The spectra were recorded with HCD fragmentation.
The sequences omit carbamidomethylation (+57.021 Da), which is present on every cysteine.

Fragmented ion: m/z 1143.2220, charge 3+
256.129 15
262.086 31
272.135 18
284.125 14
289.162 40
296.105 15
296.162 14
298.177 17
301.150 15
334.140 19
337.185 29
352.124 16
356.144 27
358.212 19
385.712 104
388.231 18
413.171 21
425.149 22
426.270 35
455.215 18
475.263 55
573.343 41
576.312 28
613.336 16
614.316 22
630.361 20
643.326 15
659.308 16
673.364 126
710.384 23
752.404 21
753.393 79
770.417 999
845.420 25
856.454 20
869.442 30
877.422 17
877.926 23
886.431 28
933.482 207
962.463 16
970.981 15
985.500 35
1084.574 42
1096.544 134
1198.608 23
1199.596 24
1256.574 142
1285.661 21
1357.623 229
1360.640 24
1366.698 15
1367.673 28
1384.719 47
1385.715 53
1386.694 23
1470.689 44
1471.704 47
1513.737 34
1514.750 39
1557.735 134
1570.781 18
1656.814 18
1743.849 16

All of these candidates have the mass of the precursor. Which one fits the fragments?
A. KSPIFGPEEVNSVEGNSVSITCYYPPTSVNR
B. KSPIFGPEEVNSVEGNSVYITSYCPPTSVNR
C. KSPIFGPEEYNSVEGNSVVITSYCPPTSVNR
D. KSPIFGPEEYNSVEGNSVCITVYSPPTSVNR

It's A: KSPIFGPEEVNSVEGNSVSITCYYPPTSVNR. How many b and y ions match? 28 for A, 24 for B, 13 for C and 13 for D.

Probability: 0.99
Fragment matches: 289.162 = y2, 388.231 = y3, 475.263 = y4, 576.312 = y5, 673.364 = y6, 337.185 = y6^2, 770.417 = y7, 385.712 = y7^2, 933.482 = y8, 1096.544 = y9, 1256.574 = y10, 1357.623 = y11, 1470.689 = y12, 1557.735 = y13, 1656.814 = y14, 1743.849 = y15, 426.270 = b4, 573.343 = b5, 630.361 = b6, 856.454 = b8, 985.500 = b9, 1084.574 = b10, 1198.608 = b11, 643.326 = b12^2, 1384.719 = b13, 1513.737 = b14, 1570.781 = b15, 886.431 = b17^2, 272.135 = y2-NH3, 752.404 = y7-H2O, 753.393 = y7-NH3, 296.162 = b3-NH3, 613.336 = b6-NH3, 710.384 = b7-NH3, 1366.698 = b13-H2O, 1367.673 = b13-NH3, 877.422 = b17-H2O^2, 877.926 = b17-NH3^2, 262.086 = int(TC), 284.125 = int(GPE), 298.177 = int(SPI), 301.150 = int(VNS), 356.144 = int(PEE), 358.212 = int(PIF), 425.149 = int(TCY), 455.215 = int(PEEV), 1385.715 = b13+i, 1471.704 = y12+i, 1514.750 = b14+i